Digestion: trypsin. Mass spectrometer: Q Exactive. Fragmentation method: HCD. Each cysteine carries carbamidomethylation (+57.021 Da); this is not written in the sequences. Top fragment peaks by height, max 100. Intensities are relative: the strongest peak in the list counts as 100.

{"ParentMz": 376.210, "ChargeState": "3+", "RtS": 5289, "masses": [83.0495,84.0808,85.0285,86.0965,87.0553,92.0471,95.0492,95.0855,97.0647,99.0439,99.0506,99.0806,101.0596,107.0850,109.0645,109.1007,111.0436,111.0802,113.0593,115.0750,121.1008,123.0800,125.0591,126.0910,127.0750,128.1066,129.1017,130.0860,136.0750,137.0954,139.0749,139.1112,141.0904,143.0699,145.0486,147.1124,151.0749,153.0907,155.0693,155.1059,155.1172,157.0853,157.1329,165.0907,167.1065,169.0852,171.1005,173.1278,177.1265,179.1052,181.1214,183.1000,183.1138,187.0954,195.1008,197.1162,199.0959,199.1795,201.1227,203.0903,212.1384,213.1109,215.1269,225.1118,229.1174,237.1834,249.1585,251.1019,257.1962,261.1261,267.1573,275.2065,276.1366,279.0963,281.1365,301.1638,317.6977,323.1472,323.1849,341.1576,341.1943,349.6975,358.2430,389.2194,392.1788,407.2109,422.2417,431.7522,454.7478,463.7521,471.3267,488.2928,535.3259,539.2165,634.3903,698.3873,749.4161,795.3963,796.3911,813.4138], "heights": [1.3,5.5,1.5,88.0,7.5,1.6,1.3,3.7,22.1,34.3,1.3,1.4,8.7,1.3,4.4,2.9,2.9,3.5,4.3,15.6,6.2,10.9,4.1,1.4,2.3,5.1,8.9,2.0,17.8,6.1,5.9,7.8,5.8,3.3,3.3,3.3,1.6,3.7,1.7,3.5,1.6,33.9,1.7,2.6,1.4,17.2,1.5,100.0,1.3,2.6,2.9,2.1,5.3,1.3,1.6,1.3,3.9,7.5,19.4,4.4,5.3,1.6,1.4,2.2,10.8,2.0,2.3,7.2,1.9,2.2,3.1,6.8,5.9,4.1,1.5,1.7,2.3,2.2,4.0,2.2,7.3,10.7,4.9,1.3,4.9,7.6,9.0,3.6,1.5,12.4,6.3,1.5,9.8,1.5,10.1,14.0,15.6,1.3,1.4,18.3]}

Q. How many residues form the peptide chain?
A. 9 residues.

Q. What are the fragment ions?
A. y1 +K = 147.1124, y2 +K = 275.2065, y3 +M[Oxidation] = 422.2417, y4 +L = 535.3259, y5 +Y = 698.3873, y5²⁺ = 349.6975, y6 +D = 813.4138, y6²⁺ = 407.2109, y7²⁺ +L = 463.7521, b2 +SL = 201.1227, y1-H2O = 129.1017, y1-NH3 = 130.0860, y2-H2O = 257.1962, y3-CH4SO = 358.2430, y4-CH4SO = 471.3267, y5-CH4SO = 634.3903, y5-CH4SO²⁺ = 317.6977, y6-CH4SO = 749.4161, y6-H2O = 795.3963, y6-NH3 = 796.3911, y7-CH4SO²⁺ = 431.7522, y7-H2O²⁺ = 454.7478, b2-H2O = 183.1138, a2 = 173.1278, internal LD = 229.1174, internal DY-CO = 251.1019, internal LM[Oxidation] = 261.1261, internal M[Oxidation]K = 276.1366, internal DY = 279.0963, internal LM[Oxidation]K = 389.2194, internal LDY = 392.1788, internal DYLM[Oxidation] = 539.2165, immonium K-NH3 = 84.0808, immonium L/I = 86.0965, immonium Y = 136.0750

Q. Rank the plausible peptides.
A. SLLDYLM[Oxidation]KK
Probability: 99%

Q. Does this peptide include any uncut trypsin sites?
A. Missed sites: 1, after K8.